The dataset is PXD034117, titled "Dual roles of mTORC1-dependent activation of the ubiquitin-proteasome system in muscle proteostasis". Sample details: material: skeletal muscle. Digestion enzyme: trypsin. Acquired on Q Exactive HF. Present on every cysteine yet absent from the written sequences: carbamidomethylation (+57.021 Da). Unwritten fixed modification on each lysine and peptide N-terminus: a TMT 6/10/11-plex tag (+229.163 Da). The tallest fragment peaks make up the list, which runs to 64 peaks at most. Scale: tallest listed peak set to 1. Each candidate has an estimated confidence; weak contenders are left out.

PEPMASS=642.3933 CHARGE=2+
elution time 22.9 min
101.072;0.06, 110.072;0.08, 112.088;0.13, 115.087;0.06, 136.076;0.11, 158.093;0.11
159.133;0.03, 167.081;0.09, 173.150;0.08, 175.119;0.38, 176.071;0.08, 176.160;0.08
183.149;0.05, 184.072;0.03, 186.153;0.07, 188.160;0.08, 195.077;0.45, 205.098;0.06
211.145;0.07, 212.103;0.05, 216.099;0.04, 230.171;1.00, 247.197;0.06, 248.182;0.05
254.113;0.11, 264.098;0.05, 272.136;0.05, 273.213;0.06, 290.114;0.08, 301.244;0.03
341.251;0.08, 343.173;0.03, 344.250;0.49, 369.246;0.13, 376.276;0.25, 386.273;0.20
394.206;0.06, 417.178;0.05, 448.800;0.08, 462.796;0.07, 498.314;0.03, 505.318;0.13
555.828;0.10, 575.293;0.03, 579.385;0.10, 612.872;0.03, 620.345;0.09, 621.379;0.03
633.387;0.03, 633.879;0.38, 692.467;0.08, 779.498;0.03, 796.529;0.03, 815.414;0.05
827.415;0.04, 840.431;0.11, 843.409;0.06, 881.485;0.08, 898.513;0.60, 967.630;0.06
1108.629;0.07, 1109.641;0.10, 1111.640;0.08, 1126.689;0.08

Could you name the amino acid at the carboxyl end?
R, that is, arginine.

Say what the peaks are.
| m/z | ion |
|---|---|
| 175.119 | y1 |
| 575.293 | y5 |
| 898.513 | y8 |
| 386.273 | b1 |
| 796.529 | b5 |
| 462.796 | b6 2+ |
| 498.314 | b7 2+ |
| 158.093 | y1-NH3 |
| 272.136 | y2-NH3 |
| 343.173 | y3-NH3 |
| 881.485 | y8-NH3 |
| 579.385 | b3-NH3 |
| 692.467 | b4-NH3 |
| 779.498 | b5-NH3 |
| 633.387 | prec-H2O 2+ |
| 633.879 | prec-NH3 2+ |
| 101.072 | imm(Q) |
| 112.088 | imm(R-NH3) |
| 230.171 | cleaved tag |

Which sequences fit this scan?
RPLLSQANR
Confidence: 99%

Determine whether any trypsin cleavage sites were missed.
No site was missed.